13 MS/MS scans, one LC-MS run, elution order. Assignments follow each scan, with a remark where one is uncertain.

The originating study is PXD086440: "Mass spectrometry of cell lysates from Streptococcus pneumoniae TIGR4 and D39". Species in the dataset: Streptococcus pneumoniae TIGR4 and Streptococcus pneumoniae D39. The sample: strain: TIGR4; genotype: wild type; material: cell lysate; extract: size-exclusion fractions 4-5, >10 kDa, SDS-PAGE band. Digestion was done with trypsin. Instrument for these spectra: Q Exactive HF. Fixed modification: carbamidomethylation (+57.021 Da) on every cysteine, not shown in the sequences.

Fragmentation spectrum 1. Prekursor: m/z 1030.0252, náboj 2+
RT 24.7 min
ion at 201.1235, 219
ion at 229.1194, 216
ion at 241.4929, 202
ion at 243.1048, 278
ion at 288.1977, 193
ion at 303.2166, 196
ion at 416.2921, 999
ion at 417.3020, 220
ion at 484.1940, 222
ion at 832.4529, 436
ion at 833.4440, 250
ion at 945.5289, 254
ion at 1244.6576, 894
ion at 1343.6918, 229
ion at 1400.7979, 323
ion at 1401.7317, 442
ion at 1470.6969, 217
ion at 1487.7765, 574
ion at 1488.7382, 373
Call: VETNGASGVGNQLTAEDIRK - 90%
Explained peaks:
303.2166,y2
416.2921,y3
832.4529,y7
945.5289,y8
1244.6576,y11
1487.7765,y14
229.1194,b2
201.1235,a2

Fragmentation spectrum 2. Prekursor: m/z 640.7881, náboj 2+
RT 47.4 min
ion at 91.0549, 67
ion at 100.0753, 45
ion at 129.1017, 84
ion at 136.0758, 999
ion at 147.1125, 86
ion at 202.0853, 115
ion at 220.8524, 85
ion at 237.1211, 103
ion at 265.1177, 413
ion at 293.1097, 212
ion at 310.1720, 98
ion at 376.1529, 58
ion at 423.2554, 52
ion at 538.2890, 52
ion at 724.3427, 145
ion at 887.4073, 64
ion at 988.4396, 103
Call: YETYGEDLYK - 99%
Explained peaks:
147.1125,y1
310.1720,y2
423.2554,y3
538.2890,y4
724.3427,y6
887.4073,y7
988.4396,y8
293.1097,b2
129.1017,y1-H2O
265.1177,a2
136.0758,Imm-Y

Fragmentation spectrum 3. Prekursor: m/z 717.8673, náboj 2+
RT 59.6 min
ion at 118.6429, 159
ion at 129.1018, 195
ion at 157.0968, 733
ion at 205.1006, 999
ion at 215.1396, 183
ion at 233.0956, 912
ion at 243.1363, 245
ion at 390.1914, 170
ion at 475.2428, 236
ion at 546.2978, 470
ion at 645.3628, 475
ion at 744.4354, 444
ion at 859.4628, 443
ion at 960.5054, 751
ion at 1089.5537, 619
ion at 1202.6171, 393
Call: TMLETDVVAQTAR - 99%
Explained peaks:
546.2978,y5
645.3628,y6
744.4354,y7
859.4628,y8
960.5054,y9
1089.5537,y10
1202.6171,y11
233.0956,b2
205.1006,a2

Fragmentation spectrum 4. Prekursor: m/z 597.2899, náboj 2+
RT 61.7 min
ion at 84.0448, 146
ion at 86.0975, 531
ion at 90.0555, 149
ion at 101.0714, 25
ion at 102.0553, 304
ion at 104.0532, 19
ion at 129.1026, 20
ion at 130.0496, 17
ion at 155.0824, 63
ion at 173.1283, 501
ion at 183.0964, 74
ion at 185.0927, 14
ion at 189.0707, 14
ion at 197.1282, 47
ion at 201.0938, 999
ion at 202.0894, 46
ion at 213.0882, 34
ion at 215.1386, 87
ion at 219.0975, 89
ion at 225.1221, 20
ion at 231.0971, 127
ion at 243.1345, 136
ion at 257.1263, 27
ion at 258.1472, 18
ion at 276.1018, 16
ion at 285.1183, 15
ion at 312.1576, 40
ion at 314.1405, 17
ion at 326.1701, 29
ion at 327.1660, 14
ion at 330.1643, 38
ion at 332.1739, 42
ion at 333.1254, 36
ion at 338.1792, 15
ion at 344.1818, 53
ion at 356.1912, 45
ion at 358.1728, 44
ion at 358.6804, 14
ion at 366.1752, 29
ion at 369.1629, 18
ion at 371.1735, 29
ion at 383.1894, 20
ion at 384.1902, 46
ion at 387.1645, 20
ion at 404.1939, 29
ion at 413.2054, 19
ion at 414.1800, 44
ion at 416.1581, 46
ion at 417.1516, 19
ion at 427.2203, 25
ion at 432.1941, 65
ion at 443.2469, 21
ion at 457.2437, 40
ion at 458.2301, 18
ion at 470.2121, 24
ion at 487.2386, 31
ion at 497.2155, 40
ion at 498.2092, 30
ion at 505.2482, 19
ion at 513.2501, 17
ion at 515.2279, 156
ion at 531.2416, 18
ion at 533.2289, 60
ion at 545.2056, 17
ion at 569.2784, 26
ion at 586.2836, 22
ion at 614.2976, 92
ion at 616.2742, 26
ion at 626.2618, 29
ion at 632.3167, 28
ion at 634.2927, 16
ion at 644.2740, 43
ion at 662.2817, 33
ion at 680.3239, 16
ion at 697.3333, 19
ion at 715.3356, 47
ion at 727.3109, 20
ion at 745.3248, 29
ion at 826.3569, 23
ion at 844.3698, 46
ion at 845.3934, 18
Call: TVGSGMVTEIEA - 90%
Explained peaks:
90.0555,y1
219.0975,y2
258.1472,b3
533.2289,b6
632.3167,b7
327.1660,b4-H2O
384.1902,b5-H2O
515.2279,b6-H2O
614.2976,b7-H2O
715.3356,b8-H2O
173.1283,a2
505.2482,a6
276.1018,int. SGM
326.1701,int. TEI-H2O
333.1254,int. GSGM
344.1818,int. TEI
84.0448,Imm-E-H2O
86.0975,Imm-L/I
102.0553,Imm-E
104.0532,Imm-M

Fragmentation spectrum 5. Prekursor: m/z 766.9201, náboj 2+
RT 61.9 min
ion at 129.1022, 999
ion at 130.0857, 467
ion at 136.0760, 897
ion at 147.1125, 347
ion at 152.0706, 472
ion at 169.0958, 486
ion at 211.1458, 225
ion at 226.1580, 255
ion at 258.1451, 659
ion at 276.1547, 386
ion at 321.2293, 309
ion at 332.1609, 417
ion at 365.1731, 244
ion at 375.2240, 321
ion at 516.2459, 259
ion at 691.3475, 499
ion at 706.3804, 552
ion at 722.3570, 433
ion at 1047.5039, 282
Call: KPLFENLSGATVEK - 90%
Explained peaks:
147.1125,y1
276.1547,y2
375.2240,y3
226.1580,b2
129.1022,y1-H2O
130.0857,y1-NH3
258.1451,y2-H2O
321.2293,b3-H2O

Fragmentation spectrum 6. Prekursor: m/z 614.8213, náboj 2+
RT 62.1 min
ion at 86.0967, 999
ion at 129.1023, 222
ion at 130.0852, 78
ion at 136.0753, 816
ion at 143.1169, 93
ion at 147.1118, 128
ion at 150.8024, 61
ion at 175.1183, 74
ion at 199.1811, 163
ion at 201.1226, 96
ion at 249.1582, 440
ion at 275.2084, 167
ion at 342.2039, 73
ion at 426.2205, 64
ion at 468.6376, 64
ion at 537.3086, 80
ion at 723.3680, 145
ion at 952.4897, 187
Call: IYGTAWFDKK - 99%
Explained peaks:
147.1118,y1
275.2084,y2
537.3086,y4
723.3680,y5
952.4897,y8
129.1023,y1-H2O
130.0852,y1-NH3
249.1582,a2
86.0967,Imm-L/I
136.0753,Imm-Y

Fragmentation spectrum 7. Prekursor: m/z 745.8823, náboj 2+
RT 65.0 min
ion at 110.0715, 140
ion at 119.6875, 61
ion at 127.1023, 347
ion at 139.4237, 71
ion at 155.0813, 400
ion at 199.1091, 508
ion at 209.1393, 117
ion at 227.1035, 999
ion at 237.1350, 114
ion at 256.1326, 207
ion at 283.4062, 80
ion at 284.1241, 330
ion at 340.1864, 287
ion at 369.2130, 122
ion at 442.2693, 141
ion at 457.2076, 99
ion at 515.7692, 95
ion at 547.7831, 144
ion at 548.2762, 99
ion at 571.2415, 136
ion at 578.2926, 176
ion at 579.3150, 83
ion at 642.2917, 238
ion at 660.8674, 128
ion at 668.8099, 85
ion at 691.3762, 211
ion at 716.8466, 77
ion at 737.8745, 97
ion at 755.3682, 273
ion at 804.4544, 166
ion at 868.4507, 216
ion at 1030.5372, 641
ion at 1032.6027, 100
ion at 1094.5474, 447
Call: IGPEPEILANM(ox)YK - 75%; alternatively LGPEPEILANM(ox)YK - 15%
The I/L forms fit the peaks equally well.
Explained peaks for the leading candidate:
457.2076,y3
571.2415,y4
642.2917,y5
755.3682,y6
868.4507,y7
1094.5474,y9
547.7831,y9^2
578.2926,y5-CH4SO
691.3762,y6-CH4SO
804.4544,y7-CH4SO

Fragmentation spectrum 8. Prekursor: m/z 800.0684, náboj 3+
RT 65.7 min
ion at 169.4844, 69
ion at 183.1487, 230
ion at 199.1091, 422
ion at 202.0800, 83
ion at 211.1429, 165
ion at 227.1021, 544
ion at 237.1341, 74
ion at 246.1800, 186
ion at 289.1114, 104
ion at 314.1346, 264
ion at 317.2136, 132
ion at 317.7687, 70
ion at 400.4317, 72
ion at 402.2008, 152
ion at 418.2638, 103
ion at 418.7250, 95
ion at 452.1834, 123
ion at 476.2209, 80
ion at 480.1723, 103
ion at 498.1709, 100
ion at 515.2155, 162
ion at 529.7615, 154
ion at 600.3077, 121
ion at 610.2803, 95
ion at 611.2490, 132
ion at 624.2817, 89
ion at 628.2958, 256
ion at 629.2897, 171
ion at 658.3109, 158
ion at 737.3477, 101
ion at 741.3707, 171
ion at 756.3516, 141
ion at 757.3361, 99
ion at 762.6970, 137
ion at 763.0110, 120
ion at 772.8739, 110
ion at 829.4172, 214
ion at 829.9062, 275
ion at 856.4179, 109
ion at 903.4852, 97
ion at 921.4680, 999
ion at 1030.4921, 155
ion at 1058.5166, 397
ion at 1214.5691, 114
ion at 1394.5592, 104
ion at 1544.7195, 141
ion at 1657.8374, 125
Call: IPESSNILDNTGVHPENYTAVK - 90%
Explained peaks:
246.1800,y2
317.2136,y3
418.2638,y4
921.4680,y8
1058.5166,y9
529.7615,y9^2
1544.7195,y14
772.8739,y14^2
1657.8374,y15
829.4172,y15^2
211.1429,b2
628.2958,b6
741.3707,b7
610.2803,b6-H2O
183.1487,a2
202.0800,int. SN
227.1021,int. PE
237.1341,int. VH
289.1114,int. SSN
314.1346,int. PES

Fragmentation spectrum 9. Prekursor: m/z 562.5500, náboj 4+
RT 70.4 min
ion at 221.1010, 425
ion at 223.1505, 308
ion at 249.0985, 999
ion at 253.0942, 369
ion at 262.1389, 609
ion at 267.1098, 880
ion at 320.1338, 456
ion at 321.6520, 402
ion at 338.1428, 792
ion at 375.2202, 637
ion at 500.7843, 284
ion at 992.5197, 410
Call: EHAPDKIVLDHAFGQTILDK - 60%; alternatively none of these - 40%
Explained peaks:
262.1389,y2
375.2202,y3
267.1098,b2
338.1428,b3
249.0985,b2-H2O
320.1338,b3-H2O
253.0942,int. DH

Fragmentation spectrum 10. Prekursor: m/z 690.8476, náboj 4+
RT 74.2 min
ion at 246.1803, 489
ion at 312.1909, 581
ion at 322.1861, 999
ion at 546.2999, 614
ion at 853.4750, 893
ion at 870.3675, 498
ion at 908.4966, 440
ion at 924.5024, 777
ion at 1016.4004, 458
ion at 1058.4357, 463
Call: TPLIVSGANAVETSQLYHM(ox)ADHYVK - 60%; alternatively none of these - 40%
Explained peaks:
246.1803,y2
546.2999,y4
312.1909,b3
853.4750,b9

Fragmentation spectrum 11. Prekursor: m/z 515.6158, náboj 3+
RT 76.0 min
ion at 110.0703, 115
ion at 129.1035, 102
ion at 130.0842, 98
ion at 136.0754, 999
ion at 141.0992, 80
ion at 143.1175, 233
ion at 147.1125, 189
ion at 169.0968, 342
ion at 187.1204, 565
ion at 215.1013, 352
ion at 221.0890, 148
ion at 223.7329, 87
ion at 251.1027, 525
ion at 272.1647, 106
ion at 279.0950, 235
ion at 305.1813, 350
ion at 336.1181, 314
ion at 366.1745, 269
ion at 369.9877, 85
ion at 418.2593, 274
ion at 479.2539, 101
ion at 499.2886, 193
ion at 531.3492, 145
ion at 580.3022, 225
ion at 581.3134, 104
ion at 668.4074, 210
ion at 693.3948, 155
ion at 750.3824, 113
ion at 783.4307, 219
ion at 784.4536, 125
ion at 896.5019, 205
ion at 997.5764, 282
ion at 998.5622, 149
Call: VDYGLTLDHLIGTK - 99%
Explained peaks:
147.1125,y1
305.1813,y3
418.2593,y4
531.3492,y5
668.4074,y6
783.4307,y7
997.5764,y9
499.2886,y9^2
215.1013,b2
129.1035,y1-H2O
130.0842,y1-NH3
251.1027,int. DY-CO
279.0950,int. DY
336.1181,int. DYG
366.1745,int. LDH
110.0703,Imm-H
136.0754,Imm-Y

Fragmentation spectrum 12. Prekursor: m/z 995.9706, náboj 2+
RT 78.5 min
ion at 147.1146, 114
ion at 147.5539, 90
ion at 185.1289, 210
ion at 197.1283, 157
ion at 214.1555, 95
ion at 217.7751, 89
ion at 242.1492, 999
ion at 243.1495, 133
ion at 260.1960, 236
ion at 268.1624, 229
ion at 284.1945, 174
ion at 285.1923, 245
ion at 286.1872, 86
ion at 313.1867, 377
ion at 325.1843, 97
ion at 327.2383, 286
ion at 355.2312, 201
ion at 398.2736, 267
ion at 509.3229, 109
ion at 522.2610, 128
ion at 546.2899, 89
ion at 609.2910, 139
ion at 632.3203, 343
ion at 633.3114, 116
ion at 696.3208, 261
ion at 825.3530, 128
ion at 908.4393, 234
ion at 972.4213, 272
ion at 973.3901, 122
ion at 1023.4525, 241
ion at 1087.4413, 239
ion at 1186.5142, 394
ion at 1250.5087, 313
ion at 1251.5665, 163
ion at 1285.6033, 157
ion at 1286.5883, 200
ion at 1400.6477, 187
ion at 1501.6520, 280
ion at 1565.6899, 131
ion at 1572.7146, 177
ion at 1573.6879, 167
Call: AGILATDVYDFESSM(ox)DIK - 99%
Explained peaks:
147.1146,y1
260.1960,y2
522.2610,y4
609.2910,y5
696.3208,y6
825.3530,y7
972.4213,y8
1087.4413,y9
1250.5087,y10
1565.6899,y13
242.1492,b3
355.2312,b4
632.3203,y6-CH4SO
908.4393,y8-CH4SO
1023.4525,y9-CH4SO
1186.5142,y10-CH4SO
214.1555,a3
327.2383,a4
284.1945,int. GIL

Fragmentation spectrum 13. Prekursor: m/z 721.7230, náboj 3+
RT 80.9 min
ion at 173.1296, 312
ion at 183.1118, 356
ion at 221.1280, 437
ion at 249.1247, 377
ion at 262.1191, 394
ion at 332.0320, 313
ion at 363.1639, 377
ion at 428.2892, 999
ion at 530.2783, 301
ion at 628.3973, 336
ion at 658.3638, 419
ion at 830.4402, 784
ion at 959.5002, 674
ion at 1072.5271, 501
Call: VTTFNITADKLESDLSPLAK - 60%; alternatively none of these - 40%
Explained peaks:
428.2892,y4
628.3973,y6
959.5002,y9
658.3638,y12^2
183.1118,b2-H2O
830.4402,b8-H2O
173.1296,a2
221.1280,int. TF-CO
249.1247,int. TF
262.1191,int. FN
363.1639,int. TFN